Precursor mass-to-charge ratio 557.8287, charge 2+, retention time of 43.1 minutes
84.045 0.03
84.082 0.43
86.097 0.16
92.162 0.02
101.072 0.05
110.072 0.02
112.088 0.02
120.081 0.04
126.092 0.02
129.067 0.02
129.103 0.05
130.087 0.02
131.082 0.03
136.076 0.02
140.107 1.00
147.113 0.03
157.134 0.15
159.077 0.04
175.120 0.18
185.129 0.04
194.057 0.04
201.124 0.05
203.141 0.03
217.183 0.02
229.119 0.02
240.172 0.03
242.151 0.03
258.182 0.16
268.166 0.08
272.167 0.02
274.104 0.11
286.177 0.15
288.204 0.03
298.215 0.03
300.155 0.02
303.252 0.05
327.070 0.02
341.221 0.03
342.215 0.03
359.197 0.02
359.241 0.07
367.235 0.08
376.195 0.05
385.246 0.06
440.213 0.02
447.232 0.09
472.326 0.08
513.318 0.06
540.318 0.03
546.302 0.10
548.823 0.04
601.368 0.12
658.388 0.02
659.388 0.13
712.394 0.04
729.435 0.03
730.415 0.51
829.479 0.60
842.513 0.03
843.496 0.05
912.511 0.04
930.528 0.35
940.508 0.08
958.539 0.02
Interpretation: K[Propionyl]TVEEIK[Propionyl]R
How sure: 0.85
Next best: [Propionyl]-KTVEEIK[Propionyl]R (prob. 0.05)
PTMs: propionylation on K1 and propionylation on K7; Molecular formula: C49H87N13O16; Theoretical neutral mass: 1113.6394 Da; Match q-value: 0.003; Taxon: Homo sapiens; Residues the ladder does not order: none
What each peak is under the best match: y1 +R = 175.12, y2 +K[Propionyl] = 359.24, y3 +I = 472.33, y4 +E = 601.37, y5 +E = 730.42, y6 +V = 829.48, y7 +T = 930.53, b2 +K[Propionyl]T = 286.18, b3 +V = 385.25, y2-NH3 = 342.22, y7-H2O = 912.51, b2-H2O = 268.17, b3-H2O = 367.24, a1 = 157.13, a2 = 258.18, parent-H2O(2+) = 548.82, internal TV = 201.12, internal VE = 229.12, internal IK[Propionyl] = 298.22, immonium E-H2O = 84.05, immonium L/I = 86.10, immonium R-NH3 = 112.09

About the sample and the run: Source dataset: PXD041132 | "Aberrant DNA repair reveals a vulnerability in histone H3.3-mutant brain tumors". The sample was obtained from Homo sapiens. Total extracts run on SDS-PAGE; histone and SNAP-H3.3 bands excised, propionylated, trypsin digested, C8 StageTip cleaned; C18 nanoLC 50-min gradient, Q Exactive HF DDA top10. Sample details: strain: U2OS; material: cells (histone gel bands from total extract). Proteolytic enzyme: trypsin. Spectra from Q Exactive HF, fragmentation method HCD.